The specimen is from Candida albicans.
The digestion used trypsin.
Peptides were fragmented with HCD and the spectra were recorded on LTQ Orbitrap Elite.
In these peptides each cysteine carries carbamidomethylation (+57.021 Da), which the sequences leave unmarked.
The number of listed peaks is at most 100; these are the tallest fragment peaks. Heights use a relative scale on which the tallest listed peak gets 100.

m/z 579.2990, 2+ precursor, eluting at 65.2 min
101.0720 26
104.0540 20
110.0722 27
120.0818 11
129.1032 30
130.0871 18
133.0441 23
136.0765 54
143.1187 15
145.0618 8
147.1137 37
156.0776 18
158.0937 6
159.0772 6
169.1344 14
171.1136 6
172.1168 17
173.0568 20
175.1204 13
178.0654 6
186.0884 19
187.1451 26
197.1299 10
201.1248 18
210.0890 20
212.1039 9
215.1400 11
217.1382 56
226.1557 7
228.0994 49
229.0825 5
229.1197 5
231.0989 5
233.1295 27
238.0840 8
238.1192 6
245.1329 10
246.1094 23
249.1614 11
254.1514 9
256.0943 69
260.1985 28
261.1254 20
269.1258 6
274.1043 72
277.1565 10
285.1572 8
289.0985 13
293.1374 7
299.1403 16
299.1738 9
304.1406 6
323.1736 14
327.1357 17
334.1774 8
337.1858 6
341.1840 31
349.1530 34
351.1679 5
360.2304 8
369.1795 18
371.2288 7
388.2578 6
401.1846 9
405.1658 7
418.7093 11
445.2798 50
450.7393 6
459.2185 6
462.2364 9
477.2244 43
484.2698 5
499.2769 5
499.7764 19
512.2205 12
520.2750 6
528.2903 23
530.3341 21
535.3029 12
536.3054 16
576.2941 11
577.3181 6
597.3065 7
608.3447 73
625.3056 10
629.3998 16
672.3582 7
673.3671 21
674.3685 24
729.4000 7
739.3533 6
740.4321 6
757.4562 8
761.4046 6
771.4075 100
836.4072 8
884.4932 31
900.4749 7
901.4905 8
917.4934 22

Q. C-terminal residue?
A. K, lysine.

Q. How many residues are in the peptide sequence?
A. 10 residues.

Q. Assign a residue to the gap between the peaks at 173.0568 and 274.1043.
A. Between the peaks lies a gap of 101.0475, matching threonine (T), for which the residue mass is 101.0477.

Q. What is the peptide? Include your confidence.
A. DGTLYYGQLK
Estimated probability: 99%

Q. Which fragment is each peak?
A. 147.1137 y1 +K, 260.1985 y2 +L, 388.2578 y3 +Q, 445.2798 y4 +G, 608.3447 y5 +Y, 771.4075 y6 +Y, 884.4932 y7 +L, 173.0568 b2 +DG, 274.1043 b3 +T, 129.1032 y1-18, 130.0871 y1-17, 371.2288 y3-17, 484.2698 y8-18^2+, 256.0943 b3-18, 369.1795 b4-18, 145.0618 a2, 246.1094 a3, 299.1738 GQL internal, 349.1530 YGQ internal, 462.2364 YGQL internal, 512.2205 YYGQ internal, 101.0720 imm. Q, 136.0765 imm. Y